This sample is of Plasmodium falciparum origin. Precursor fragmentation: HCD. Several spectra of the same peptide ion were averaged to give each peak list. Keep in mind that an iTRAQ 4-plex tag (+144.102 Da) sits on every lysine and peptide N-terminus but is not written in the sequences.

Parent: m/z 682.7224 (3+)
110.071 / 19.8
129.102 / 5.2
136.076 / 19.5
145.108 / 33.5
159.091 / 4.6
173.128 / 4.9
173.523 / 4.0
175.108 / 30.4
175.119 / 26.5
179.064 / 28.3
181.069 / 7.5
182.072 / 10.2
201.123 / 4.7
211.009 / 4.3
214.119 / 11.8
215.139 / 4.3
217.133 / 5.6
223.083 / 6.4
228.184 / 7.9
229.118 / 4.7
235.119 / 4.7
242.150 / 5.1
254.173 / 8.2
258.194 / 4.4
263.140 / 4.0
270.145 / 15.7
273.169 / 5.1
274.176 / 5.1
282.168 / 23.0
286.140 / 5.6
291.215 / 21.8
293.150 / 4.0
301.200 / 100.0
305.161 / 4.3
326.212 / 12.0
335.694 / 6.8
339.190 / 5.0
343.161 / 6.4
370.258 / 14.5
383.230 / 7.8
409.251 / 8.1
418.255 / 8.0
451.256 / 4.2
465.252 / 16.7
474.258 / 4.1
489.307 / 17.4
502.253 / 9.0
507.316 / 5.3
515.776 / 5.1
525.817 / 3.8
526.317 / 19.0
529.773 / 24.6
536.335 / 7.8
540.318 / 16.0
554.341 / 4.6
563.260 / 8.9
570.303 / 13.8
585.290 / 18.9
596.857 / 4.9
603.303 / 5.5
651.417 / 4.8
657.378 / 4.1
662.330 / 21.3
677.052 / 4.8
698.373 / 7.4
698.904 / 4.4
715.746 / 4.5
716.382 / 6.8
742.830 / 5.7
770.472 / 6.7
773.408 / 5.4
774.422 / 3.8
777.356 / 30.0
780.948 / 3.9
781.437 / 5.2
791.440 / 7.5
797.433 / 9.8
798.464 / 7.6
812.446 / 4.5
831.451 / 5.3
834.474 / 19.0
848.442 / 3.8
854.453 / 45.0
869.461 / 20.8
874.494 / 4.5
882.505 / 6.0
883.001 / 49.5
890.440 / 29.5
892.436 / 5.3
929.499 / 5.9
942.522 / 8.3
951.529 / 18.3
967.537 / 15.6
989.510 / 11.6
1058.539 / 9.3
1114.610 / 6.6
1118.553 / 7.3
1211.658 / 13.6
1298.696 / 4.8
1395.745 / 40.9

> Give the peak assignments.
{"y1": 175.119, "y4": 570.303, "y6": 797.433, "y7": 854.453, "y8": 967.537, "y9": 1114.610, "y10": 1211.658, "y11": 1298.696, "y12": 1395.745, "y12++": 698.373, "y13++": 834.474, "y14++": 883.001, "b1": 282.168, "b3": 651.417, "b3++": 326.212, "b5++": 418.255, "b7++": 540.318, "b8++": 596.857, "y2-NH3": 305.161, "y14-NH3++": 874.494, "b5-H2O++": 409.251, "b12-NH3++": 780.948, "a1": 254.173, "p-NH3+++": 677.052, "PKPS internal": 554.341, "PKPSPF internal": 798.464, "H immonium": 110.071, "tag ion": 145.108, "b12-NH3++ isotope": 781.437}

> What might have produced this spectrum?
HPKPSPFIGNLTFFR
Assignment confidence: secure, 99%
Also possible: -

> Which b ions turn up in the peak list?
b1, b3, b5, b7 and b8.

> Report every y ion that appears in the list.
y1, y4, y6, y7, y8, y9, y10, y11, y12, y13 and y14.

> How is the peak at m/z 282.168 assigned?
Ion: b1. m/z: 282.168. Corresponds to the first residue (H), charge 1+.